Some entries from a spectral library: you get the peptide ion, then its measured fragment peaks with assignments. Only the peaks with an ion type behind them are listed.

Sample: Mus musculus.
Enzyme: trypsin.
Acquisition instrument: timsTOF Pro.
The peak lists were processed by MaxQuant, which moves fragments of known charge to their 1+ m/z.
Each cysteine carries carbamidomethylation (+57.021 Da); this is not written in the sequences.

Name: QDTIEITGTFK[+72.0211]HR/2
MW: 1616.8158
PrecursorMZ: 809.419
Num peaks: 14
327.129 23 b3-H2O+
441.195 28 b4-NH3+
458.230 18 b4+
569.254 21 b5-H2O+
587.267 26 b5+
700.354 23 b6+
745.400 18 y12++
760.413 13 y5+
800.417 24 precursor-H2O++
817.433 16 y6+
918.485 61 y7+
1160.616 32 y9+
1374.743 35 y11+
1617.826 999 precursor+
ID confidence: probable, 90%

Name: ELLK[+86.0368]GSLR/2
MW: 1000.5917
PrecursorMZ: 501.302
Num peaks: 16
215.137 33 a2+
243.136 67 b2+
272.159 15 int K[+86.0368]G
288.203 16 y2+
323.696 85 y5++
375.232 69 y3+
432.255 999 y4+
542.355 47 a4+
552.343 105 b4-H2O+
570.348 129 b4+
628.374 51 y5-H2O+
646.388 945 y5+
741.461 20 y6-H2O+
759.471 838 y6+
872.554 19 y7+
1001.602 405 precursor+
ID confidence: probable, 90%

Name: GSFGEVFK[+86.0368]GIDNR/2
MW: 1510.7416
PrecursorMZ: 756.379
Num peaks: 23
289.162 15 y2+
349.149 14 b4+
404.189 30 y3+
460.181 22 b5-H2O+
478.195 43 b5+
517.272 29 y4+
549.268 40 a6+
559.253 26 b6-H2O+
574.293 222 y5+
577.262 65 b6+
706.319 16 b7-H2O+
724.332 57 b7+
788.429 150 y6+
918.476 12 y7-NH3+
920.455 25 b8-H2O+
935.496 248 y7+
938.464 35 b8+
939.463 40 b8+ 13C
1034.565 81 y8+
1163.613 23 y9+
1220.631 28 y10+
1367.696 84 y11+
1511.753 999 precursor+
ID confidence: probable, 90%